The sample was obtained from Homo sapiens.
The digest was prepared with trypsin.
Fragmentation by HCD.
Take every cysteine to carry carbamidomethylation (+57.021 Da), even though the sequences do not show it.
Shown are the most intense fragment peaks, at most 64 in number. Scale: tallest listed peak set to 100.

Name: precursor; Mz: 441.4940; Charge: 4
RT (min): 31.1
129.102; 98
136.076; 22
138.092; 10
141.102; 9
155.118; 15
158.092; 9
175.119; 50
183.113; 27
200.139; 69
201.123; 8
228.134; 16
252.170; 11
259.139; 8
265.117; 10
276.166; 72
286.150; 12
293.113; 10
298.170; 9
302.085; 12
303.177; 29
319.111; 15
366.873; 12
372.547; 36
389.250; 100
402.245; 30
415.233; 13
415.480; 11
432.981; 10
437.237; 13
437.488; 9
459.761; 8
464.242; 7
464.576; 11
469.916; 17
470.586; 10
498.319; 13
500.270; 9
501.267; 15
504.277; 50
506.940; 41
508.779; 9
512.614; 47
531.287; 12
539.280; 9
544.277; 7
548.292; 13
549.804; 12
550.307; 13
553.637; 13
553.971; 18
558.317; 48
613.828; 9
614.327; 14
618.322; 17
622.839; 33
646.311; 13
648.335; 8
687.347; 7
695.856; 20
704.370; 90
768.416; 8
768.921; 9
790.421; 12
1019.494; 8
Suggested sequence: NLKYEVRNKNDLTR, probability 0.99
Formula: C75H127N25O24
Calculated mass: 1761.9486 Da
Share of listed intensity explained: 60%
Bonds covered: 11 of 13
From protein: Caspase-3 (CASP3, P42574)
Location: 80-93
Organism: Homo sapiens
Order not fixed by the main ion series: R7-K9
Fragment annotation: {"y1": 175.119, "y2": 276.166, "y3": 389.250, "y4": 504.277, "y5": 618.322, "y8^2": 508.779, "y9^2": 558.317, "y9^3": 372.547, "y10^2": 622.839, "y11^2": 704.370, "y11^3": 469.916, "y12^2": 768.416, "y12^3": 512.614, "y13^3": 550.307, "b2": 228.134, "b5": 648.335, "y1-17": 158.092, "y2-17": 259.139, "y9-17^2": 549.804, "y10-18^2": 613.828, "y10-17^2": 614.327, "y11-17^2": 695.856, "b8-18^2": 500.270, "a2": 200.139, "p-17^4": 437.237, "int. YE-28": 265.117, "int. YE": 293.113, "imm(Y)": 136.076, "p-17^4 iso1": 437.488, "y12^2 iso1": 768.921}